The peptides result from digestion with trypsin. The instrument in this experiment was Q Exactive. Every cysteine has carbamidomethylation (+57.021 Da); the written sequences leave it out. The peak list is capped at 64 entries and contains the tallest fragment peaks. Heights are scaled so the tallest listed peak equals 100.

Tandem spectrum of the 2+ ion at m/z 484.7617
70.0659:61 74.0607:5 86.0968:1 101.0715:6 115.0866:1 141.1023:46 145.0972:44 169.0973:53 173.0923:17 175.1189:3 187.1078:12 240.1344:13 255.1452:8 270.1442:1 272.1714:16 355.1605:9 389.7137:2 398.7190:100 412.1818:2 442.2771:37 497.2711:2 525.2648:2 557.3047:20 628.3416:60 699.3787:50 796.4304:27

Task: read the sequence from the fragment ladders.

Neutral mass 967.509 Da (precursor m/z 484.7617, 2+).

y fragments, read from the C-terminus, starting with one water and one proton (19.018):
y1 175.1189: +156.1011 = R
y2 272.1714: +97.0525 = P
y4 442.2771: +170.1057 = a gap, perhaps A + V, or G + L/I
y5 557.3047: +115.0276 = D
y6 628.3416: +71.0369 = A
y7 699.3787: +71.0371 = A
y8 796.4304: +97.0517 = P
MH+ - last y ion: 172.09 = a gap, perhaps A + T

Stepping through the b ions from the N-terminus, beginning from a proton (1.007):
b2 173.0923: +172.0850 = a gap, perhaps A + T
b3 270.1442: +97.0519 = P

Reading, N- to C-terminus: (172.0850 Da)PAAD(170.1057 Da)PR (unresolved stretches are given as masses).

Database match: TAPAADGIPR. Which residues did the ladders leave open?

TA weighs 172.085, for the gap of 172.0850.
GI weighs 170.106, for the gap of 170.1057.
Calculated mass 967.509 Da; observed 967.509 Da.

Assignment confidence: 99%
Fragment assignments:
398.7190: y8 2+
70.0659: immonium P
628.3416: y6
169.0973: internal AP
699.3787: y7
141.1023: internal AP-CO
145.0972: a2
442.2771: y4
796.4304: y8
557.3047: y5
173.0923: b2
272.1714: y2
240.1344: internal APA
355.1605: internal PAAD
255.1452: y2-NH3
74.0607: a1
175.1189: y1
525.2648: internal PAADGI
412.1818: internal PAADG
389.7137: y8-H2O 2+
270.1442: b3
86.0968: immonium L/I